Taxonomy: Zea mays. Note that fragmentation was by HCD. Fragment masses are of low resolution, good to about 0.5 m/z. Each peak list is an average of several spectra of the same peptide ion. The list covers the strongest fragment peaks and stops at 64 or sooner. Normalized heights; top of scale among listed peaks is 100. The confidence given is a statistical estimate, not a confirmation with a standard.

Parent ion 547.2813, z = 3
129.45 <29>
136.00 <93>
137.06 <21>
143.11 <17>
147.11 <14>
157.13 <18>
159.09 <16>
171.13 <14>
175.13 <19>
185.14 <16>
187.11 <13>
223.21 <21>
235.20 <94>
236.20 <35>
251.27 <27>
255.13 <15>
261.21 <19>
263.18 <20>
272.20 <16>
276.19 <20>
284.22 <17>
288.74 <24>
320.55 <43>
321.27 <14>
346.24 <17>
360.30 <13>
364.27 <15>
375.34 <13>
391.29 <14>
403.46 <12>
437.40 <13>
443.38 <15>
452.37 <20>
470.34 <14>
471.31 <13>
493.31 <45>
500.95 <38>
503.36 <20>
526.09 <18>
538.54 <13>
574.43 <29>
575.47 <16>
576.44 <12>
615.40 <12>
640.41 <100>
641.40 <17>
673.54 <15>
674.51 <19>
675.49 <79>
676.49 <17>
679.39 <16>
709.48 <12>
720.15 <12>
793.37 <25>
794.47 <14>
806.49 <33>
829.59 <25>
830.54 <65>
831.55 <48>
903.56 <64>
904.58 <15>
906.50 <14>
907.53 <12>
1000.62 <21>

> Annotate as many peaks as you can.
y1 175.13
a2 223.21
b2 251.27
y2 276.19
b5 2+ 320.55
b3 364.27
y3 375.34
y8 2+ 452.37
b4 493.31
y9 2+ 500.95
y4 503.36
y5 574.43
b5 640.41
b5 13C 641.40
y6 675.49
y6 13C 676.49
a6 709.48
y7 806.49
y8 903.56
y8 13C 904.58
y9 1000.62

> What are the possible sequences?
{"HILEM(+15.99)PPMTAQVTR": "firm, 99%"}

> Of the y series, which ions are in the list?
y1, y2, y3, y4, y5, y6, y7, y8 and y9.

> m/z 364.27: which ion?
Assignment for m/z 364.27: b3, i.e. the first 3 residues (HIL), charge 1+.

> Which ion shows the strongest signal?
The peak at m/z 640.41 is assigned to b5, which represents the first 5 residues (HILEM), charge 1+.